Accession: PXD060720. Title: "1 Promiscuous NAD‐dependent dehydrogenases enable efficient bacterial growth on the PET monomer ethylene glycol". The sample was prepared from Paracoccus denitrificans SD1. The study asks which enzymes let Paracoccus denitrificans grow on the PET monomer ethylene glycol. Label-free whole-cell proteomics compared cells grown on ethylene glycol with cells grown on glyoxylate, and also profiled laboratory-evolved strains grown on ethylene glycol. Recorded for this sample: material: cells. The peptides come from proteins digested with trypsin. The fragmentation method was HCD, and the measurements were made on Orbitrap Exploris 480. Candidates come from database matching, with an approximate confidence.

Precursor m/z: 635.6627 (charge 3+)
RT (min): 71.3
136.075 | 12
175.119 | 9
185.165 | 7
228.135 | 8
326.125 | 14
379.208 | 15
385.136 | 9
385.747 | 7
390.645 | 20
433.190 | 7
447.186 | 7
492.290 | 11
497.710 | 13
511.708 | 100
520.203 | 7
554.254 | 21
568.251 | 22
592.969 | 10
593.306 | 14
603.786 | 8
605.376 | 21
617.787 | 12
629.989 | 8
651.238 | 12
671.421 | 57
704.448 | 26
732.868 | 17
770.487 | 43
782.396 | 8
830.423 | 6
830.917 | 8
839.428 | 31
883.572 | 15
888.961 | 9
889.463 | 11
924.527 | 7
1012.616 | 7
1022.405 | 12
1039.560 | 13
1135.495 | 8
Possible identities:
#1 GAVNVGDELEIVGIRPTK and a calcium ion in place of two protons (+37.947 Da), position not fixed by the fragments [90%]
Organism: Paracoccus denitrificans
Observed mass: 1903.966 Da
Peaks accounted for:
- y6, 671.421
- y7, 770.487
- y7^2, 385.747
- y8, 883.572
- y9, 1012.616
- y13^2, 732.868
- y14^2, 782.396
- y15^2, 839.428
- y16^2, 888.961
- b3, 228.135
- b7, 651.238
- b10, 1022.405
- b11, 1135.495
- y15-H2O^2, 830.423
- y15-NH3^2, 830.917
- p-NH3^3, 629.989
- y16^2 13C, 889.463